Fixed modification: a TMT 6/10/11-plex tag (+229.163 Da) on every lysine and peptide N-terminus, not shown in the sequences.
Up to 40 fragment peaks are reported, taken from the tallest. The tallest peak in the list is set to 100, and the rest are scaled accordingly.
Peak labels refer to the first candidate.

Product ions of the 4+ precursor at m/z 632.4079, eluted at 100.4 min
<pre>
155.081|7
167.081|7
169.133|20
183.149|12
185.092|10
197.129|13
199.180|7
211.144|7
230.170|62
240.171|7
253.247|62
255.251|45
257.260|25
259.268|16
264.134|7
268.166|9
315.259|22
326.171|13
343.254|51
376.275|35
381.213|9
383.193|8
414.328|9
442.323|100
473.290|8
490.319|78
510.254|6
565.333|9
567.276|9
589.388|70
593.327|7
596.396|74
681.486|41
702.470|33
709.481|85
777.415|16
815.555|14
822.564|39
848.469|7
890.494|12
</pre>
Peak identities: 376.28 (y1 +K), 490.32 (y2 +N), 589.39 (y3 +V), 702.47 (y4 +I), 815.56 (y5 +L), 343.25 (b1 +I), 442.32 (b2 +V), 596.40 (b4 +PG), 709.48 (b5 +L), 822.56 (b6 +L), 473.29 (y2-NH3), 315.26 (a1), 414.33 (a2), 681.49 (a5), 155.08 (PG internal), 167.08 (PS-H2O internal), 169.13 (VP-CO internal), 183.15 (LP-CO internal), 185.09 (PS internal), 197.13 (VP internal), 211.14 (LP internal), 268.17 (PGL internal), 326.17 (PVE internal), 381.21 (PSPV internal), 383.19 (PVEG internal), 510.25 (PSPVE internal), 565.33 (PGLLPS internal), 567.28 (PSPVEG internal), 593.33 (PVEGPI internal), 230.17 (intact tag)
Top candidate: IVPGLLPSPVEGPIILIVNK
Est. probability: 99%
Mods: only the fixed ones; Elemental formula: C115[13C]8H210N24[15N]2O29; Monoisotopic mass: 2525.5966 Da; Mass error: +2.3 ppm; Bonds covered: 10 of 19; Protein match: CBM20 domain-containing protein (KIW84_066600, A0A9D4WIK2); Position in protein: 707-726; Protein's organism: Pisum sativum; Order not fixed by the main ion series: P3-G4, P7-I15

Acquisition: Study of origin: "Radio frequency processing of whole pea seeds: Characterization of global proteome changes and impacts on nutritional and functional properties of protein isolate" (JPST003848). This sample is of Lathyrus oleraceus subsp. oleraceus origin. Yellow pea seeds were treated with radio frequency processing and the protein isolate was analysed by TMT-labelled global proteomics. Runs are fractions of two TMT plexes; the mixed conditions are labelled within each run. Recorded for this sample: material: seed protein isolate. The digestion used trypsin. Measurements were performed with Q Exactive as the instrument.